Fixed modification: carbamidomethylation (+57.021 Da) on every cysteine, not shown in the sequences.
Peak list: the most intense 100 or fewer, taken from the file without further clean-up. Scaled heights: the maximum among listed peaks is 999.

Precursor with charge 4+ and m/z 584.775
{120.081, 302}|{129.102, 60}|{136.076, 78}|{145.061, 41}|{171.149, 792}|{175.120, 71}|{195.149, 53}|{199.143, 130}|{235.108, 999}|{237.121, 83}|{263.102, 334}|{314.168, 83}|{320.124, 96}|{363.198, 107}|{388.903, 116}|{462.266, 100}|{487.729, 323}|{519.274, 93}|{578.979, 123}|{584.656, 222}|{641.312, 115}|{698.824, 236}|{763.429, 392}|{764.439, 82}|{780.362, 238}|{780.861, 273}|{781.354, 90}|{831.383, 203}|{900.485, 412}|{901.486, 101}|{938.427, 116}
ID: VVDFGSATYDDEHHSTLVSTR
Confidence: near certain
Elemental formula: C100H150N28O37
Share of listed intensity explained: 80%
Bond coverage: 12 of 20
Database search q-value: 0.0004
Measured neutral mass: 2335.071 Da
Peak assignments: 175.120 [y1], 363.198 [y3], 462.266 [y4], 763.429 [y7], 900.485 [y8], 519.274 [y9²⁺], 641.312 [y11²⁺], 698.824 [y12²⁺], 780.362 [y13²⁺], 938.427 [y17²⁺], 199.143 [b2], 314.168 [b3], 171.149 [a2], 145.061 [internal-GS], 235.108 [internal-DF-CO], 263.102 [internal-DF], 320.124 [internal-DFG], 120.081 [immonium F], 136.076 [immonium Y], 764.439 [y7 isotope], 780.861 [y13²⁺ isotope], 901.486 [y8 isotope]

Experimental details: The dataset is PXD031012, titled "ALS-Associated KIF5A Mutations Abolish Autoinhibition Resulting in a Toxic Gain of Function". Sample from Homo sapiens. The study asks how ALS-linked KIF5A mutations causing exon 27 skipping alter the motor protein's function and interactions. V5-tagged wild-type KIF5A or the ALS mutant lacking exon 27 was expressed in a neuroblastoma cell line, immunoprecipitated, and its interacting proteins were identified by LC-MS/MS. The sample: strain: SK-N-AS; material: cell lysate; treatment: anti-V5 immunoprecipitation; time: 24 h after transfection; extract: V5 immunoprecipitate eluate; method: nanoLC C18, positive mode, DDA, Q Exactive. Protease used: trypsin.